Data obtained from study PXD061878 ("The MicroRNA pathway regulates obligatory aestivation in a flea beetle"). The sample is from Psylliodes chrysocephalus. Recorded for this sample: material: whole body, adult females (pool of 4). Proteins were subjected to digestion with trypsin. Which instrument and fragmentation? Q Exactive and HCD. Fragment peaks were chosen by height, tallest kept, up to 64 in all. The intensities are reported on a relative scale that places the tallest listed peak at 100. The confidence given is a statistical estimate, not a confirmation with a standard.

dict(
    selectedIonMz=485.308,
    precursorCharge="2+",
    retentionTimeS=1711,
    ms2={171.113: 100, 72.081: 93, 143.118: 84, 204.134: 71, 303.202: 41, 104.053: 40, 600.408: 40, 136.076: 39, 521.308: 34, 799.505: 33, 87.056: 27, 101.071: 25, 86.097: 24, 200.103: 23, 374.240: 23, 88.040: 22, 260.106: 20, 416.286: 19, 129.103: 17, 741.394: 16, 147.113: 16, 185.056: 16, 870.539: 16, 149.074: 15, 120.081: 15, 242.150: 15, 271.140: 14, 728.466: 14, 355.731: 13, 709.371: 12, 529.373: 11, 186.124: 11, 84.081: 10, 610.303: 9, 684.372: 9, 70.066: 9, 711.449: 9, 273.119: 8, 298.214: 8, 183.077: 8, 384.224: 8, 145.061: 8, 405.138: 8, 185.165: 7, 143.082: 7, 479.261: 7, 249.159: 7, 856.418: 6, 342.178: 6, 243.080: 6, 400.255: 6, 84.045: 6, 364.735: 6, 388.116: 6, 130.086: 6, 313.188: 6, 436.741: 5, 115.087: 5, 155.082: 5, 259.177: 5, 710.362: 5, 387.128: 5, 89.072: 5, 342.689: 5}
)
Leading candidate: VAAQAILVGK
Confidence: 99%
Modified residues: none
Chemical formula: C44H80N12O12
Theoretical neutral mass: 968.6019 Da
Share of listed intensity explained: 63%
From protein: Mitochondrial glutamate carrier 2 (PSYICH_LOCUS8794, A0A9P0GGW2)
Position in protein: 142-151
Protein's organism: Psylliodes chrysocephalus
Measured neutral mass: 968.601 Da
Order taken from the database: none
Peak labels:
72.081,immonium V
84.045,immonium Q-NH3
84.081,immonium K-NH3
86.097,immonium L/I
101.071,immonium Q
115.087,int AA-CO
129.103,y1-H2O
130.086,y1-NH3
143.082,int AA
143.118,a2
147.113,y1
171.113,b2
186.124,y2-H2O
200.103,int AQ
204.134,y2
242.150,b3
271.140,int AAQ
298.214,int AIL
303.202,y3
313.188,int QAI
342.178,int AAQA
364.735,y7^2+
384.224,int AQAI
400.255,y8^2+
416.286,y4
529.373,y5
600.408,y6
728.466,y7
799.505,y8
870.539,y9